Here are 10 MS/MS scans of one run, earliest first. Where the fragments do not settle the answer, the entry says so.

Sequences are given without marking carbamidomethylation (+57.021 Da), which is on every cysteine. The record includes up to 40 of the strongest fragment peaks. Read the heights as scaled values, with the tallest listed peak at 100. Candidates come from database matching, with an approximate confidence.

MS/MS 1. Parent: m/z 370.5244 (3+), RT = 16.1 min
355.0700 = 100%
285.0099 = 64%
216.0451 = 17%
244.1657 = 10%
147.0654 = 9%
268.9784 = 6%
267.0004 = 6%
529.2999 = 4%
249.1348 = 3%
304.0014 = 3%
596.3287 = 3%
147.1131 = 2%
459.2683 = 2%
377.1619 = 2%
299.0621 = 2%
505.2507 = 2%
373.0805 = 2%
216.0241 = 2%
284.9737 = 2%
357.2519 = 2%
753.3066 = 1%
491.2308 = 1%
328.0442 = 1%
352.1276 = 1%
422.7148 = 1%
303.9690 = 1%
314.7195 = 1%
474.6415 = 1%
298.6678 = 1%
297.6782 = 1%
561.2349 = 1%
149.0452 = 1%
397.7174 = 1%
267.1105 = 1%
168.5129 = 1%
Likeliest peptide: KHEGEGDLPK
Certainty: 0.90
Identified fragments: y1 147.1131, y2 244.1657, b2-NH3 249.1348, y3 357.2519, b7++ 377.1619, y9++ 491.2308, y5 529.2999, b7 753.3066

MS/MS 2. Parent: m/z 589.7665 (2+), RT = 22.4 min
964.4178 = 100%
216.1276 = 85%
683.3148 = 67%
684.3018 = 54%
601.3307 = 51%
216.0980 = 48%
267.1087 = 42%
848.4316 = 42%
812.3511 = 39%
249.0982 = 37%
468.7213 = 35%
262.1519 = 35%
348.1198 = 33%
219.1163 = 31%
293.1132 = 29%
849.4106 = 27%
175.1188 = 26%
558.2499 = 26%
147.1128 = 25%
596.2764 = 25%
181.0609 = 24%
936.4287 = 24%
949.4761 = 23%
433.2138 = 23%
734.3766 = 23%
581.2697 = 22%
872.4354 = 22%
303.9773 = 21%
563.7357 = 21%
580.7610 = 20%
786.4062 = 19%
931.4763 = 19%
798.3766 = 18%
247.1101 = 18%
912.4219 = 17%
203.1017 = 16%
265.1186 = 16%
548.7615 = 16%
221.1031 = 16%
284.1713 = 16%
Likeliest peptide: EHNYEIAM[+15.9949]R
Certainty: 0.90
Identified fragments: y1 175.1188, b2-H2O 249.0982, b2 267.1087, precursor-H2O++ 580.7610, y6 798.3766, y7-CH4SO 848.4316, y7 912.4219
Probable second peptide in the scan: DSYESYGNSR, charge 2, m/z 589.24; its peaks: y2 262.1519, y4 433.2138, y5 596.2764, y6 683.3148, y7 812.3511

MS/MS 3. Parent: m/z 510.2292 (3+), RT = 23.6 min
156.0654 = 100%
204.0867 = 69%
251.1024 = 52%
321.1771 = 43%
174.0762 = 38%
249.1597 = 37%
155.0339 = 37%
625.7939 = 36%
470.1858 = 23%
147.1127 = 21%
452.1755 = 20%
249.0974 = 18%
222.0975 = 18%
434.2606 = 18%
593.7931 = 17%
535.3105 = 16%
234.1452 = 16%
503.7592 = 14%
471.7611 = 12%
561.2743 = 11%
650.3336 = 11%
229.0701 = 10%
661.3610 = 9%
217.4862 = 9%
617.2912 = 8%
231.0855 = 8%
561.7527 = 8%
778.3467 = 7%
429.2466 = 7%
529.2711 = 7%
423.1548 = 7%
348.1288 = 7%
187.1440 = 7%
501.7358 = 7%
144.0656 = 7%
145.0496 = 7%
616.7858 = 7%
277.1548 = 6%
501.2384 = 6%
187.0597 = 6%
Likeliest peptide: DYEDLRDDM[+15.9949]RGK
Certainty: 0.90
Identified fragments: y1 147.1127, a2 251.1024, y8-CH4SO++ 471.7611, y8++ 503.7592, y9-CH4SO++ 529.2711, y9++ 561.2743, y10-CH4SO++ 593.7931, y10-H2O++ 616.7858, y10-NH3++ 617.2912, y10++ 625.7939

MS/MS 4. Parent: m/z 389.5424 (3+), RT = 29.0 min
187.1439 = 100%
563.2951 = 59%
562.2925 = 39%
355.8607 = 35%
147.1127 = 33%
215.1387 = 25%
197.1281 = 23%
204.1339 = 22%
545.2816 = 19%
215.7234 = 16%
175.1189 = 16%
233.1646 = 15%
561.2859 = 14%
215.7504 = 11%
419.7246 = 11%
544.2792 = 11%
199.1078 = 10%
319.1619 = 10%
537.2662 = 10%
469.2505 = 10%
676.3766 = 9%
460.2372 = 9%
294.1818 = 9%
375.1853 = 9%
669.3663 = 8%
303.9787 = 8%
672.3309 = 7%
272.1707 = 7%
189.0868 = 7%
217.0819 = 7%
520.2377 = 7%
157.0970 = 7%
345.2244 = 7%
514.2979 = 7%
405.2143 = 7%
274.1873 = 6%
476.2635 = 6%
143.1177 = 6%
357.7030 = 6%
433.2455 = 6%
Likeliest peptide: TPEGLSLHNAK
Certainty: 0.70
Alternative assignments: something else (0.30)
Identified fragments: y1 147.1127, b2 199.1078, y10+++ 355.8607, y4 469.2505, y6 669.3663

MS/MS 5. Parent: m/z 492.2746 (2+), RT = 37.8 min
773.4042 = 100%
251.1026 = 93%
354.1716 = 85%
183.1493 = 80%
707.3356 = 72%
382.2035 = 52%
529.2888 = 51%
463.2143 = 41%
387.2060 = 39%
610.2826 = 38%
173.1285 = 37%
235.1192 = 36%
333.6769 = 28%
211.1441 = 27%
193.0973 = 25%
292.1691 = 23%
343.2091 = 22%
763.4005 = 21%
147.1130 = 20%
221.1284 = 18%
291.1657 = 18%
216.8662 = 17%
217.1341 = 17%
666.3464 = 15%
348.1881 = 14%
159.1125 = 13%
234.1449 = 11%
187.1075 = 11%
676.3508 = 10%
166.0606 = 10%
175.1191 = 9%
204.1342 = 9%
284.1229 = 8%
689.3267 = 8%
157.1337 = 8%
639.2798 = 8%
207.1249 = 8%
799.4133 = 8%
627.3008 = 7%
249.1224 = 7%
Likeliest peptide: ALCHLELK
Certainty: 0.50
Alternative assignments: PLPGETLEK (0.05); something else (0.45)
The fragments do not clearly separate these candidates.
Identified fragments, assuming the first: y1 147.1130, a2 157.1337, y6 799.4133
Probable second peptide in the scan: GYPHWPAR, charge 2, m/z 492.25; its peaks: y1 175.1191, y3 343.2091, y4 529.2888, y5 666.3464, y6 763.4005

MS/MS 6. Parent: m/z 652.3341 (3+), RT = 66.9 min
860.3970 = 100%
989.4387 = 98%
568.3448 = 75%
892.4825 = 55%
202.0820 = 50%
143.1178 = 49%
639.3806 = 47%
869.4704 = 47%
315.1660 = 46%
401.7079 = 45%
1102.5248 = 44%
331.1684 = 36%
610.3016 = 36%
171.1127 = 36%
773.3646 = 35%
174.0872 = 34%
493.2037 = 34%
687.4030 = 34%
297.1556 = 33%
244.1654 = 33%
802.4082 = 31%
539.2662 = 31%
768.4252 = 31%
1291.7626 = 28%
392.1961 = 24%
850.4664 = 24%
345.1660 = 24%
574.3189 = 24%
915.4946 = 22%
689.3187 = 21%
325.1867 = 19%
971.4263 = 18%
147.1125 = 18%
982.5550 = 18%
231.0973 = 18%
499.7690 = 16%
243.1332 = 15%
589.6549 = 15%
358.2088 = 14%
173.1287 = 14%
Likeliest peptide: LNGHPITEDQYLENALK
Certainty: 0.90
Identified fragments: y1 147.1125, y5 574.3189, y6 687.4030, y7 850.4664
Probable second peptide in the scan: VAPEEHPVLLTEAPLNPK, charge 3, m/z 652.03; its peaks: b2 171.1127, y2 244.1654, y3 358.2088, y5 568.3448, y6 639.3806, y7 768.4252, y8 869.4704, y9 982.5550, y12 1291.7626

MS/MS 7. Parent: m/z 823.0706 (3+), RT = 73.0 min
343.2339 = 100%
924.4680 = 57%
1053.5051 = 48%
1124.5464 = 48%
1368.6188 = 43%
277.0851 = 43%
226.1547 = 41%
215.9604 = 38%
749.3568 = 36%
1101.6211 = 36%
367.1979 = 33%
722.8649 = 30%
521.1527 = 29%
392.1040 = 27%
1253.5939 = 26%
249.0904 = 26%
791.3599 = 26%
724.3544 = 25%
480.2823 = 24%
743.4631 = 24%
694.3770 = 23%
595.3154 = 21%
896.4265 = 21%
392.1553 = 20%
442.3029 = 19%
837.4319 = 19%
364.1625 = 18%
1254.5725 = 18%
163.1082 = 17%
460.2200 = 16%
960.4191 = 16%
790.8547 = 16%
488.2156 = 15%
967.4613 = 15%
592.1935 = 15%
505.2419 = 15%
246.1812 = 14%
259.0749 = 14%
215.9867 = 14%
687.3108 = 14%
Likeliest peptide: GGNYIQASSSDSAQGSDVSLTVPKV
Certainty: 0.90
Identified fragments: y2 246.1812, y3 343.2339, a4 364.1625, b4 392.1553, y4 442.3029, b5-NH3 488.2156, b5 505.2419, b7-NH3 687.3108, y14++ 694.3770, y7 743.4631, b8 791.3599, y11 1101.6211

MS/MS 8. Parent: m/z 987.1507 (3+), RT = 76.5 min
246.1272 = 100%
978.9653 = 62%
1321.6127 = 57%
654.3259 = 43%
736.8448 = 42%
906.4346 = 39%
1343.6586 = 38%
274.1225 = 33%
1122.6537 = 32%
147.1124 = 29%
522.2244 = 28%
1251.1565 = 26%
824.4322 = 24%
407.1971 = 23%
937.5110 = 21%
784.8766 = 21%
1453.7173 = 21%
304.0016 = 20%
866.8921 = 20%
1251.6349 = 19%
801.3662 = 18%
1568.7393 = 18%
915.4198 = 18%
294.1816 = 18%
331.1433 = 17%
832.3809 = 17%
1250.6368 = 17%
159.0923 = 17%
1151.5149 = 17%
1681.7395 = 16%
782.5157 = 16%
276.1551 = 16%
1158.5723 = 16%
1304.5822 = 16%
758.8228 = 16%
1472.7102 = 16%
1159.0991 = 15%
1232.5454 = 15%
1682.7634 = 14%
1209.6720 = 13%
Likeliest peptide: CIGEGQFGDVHQGTYTSPENPALAVAIK
Certainty: 0.90
Identified fragments: y1 147.1124, a2 246.1272, b2 274.1225, b3 331.1433, y8 782.5157, y11 1122.6537, y12 1209.6720, y24++ 1250.6368, y26++ 1343.6586

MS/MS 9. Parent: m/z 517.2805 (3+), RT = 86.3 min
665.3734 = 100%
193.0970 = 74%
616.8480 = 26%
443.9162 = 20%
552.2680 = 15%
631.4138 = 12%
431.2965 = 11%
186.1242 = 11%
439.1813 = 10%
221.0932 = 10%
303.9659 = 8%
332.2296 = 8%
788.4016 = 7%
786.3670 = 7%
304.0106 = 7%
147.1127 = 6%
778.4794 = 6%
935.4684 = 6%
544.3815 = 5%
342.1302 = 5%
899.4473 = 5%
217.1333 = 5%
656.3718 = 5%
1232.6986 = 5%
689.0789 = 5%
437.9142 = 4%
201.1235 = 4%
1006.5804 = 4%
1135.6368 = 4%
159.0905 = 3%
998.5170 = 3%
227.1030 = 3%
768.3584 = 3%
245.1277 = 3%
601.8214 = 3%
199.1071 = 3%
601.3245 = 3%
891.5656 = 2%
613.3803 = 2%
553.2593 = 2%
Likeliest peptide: GYPPEDIFSLVGKK
Certainty: 0.99
Identified fragments: y1 147.1127, GK internal 186.1242, a2 193.0970, PE-CO internal 199.1071, SL internal 201.1235, b2 221.0932, PE internal 227.1030, y3 332.2296, PED internal 342.1302, y4 431.2965, PPED internal 439.1813, y12+++ 443.9162, y5 544.3815, PPEDI internal 552.2680, y11++ 616.8480, y6 631.4138, y12-H2O++ 656.3718, y12++ 665.3734, y7 778.4794, y8 891.5656, y10 1135.6368, y11 1232.6986

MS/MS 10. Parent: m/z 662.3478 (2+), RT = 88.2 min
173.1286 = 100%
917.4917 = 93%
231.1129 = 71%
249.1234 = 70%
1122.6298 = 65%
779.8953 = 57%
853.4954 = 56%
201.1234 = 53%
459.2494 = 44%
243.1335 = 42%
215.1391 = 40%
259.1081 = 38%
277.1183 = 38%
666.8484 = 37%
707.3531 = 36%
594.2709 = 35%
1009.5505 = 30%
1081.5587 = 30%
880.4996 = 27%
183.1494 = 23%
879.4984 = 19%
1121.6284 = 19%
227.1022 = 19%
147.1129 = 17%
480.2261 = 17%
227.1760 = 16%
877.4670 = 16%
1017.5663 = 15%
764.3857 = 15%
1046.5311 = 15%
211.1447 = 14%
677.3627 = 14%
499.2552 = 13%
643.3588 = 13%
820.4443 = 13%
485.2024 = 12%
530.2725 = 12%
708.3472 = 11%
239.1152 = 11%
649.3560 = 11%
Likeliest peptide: IEGFLDIM[+15.9949]EIK
Certainty: 0.90
Identified fragments: y1 147.1129, a2 215.1391, b2 243.1335, y5 649.3560, y6 764.3857, y7 877.4670, y9-CH4SO 1017.5663, y9 1081.5587
Probable second peptide in the scan: EFEPLLNWM[+15.9949]K, charge 2, m/z 661.83; its peaks: b2 277.1183, y3 480.2261, y4 594.2709, y5 707.3531, y7 917.4917, y8 1046.5311

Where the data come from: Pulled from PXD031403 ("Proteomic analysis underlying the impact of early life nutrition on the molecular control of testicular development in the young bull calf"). The sample was prepared from Bos taurus. The sample: material: testes parenchyma. enzyme=trypsin. Peptides were fragmented with HCD and the spectra were recorded on Q Exactive.